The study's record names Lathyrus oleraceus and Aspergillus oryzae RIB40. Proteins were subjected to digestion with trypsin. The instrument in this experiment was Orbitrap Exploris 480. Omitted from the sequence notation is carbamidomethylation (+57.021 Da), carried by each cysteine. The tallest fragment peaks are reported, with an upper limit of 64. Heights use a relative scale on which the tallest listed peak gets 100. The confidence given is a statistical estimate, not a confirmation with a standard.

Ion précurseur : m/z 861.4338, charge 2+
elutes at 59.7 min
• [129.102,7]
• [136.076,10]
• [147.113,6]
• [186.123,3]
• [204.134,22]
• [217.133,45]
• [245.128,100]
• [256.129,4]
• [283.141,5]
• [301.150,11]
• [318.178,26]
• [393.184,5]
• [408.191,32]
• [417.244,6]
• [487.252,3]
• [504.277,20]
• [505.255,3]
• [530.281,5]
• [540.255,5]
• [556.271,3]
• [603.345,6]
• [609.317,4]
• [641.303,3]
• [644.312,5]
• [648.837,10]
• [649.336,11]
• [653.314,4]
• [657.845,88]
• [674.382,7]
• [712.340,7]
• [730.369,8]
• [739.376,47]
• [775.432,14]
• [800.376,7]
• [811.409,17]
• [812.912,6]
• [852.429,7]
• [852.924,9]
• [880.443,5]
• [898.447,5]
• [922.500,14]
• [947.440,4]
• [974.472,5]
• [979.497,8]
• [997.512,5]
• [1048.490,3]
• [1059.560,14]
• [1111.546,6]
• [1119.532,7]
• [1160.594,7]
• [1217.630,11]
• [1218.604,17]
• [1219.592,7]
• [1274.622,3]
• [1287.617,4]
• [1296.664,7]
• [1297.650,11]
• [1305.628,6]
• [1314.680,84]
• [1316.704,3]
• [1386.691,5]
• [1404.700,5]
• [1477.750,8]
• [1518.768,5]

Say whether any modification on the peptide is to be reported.
No modification to report.

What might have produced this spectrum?
- PFYPGTHFTAVSVNGK [0.99]

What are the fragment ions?
y1-18 129.102
imm(Y) 136.076
y1 147.113
y2-18 186.123
y2 204.134
a2 217.133
b2 245.128
internal-PGT 256.129
y3-17 301.150
y3 318.178
b3 408.191
y4 417.244
y5-17 487.252
y5 504.277
y10^2 530.281
internal-PGTHF 540.255
y6 603.345
y12^2 609.317
internal-PGTHFT 641.303
b12-18^2 644.312
y13-18^2 648.837
y13-17^2 649.336
b12^2 653.314
y13^2 657.845
y7 674.382
y14-18^2 730.369
y14^2 739.376
y8 775.432
b7 800.376
y15^2 812.912
precursor-18^2 852.429
precursor-17^2 852.924
y9 922.500
b8 947.440
b9 1048.490
y10 1059.560
b10 1119.532
y11 1160.594
y12 1217.630
b11 1218.604
b12-18 1287.617
y13-18 1296.664
y13-17 1297.650
b12 1305.628
y13 1314.680
b13-18 1386.691
b13 1404.700
y14 1477.750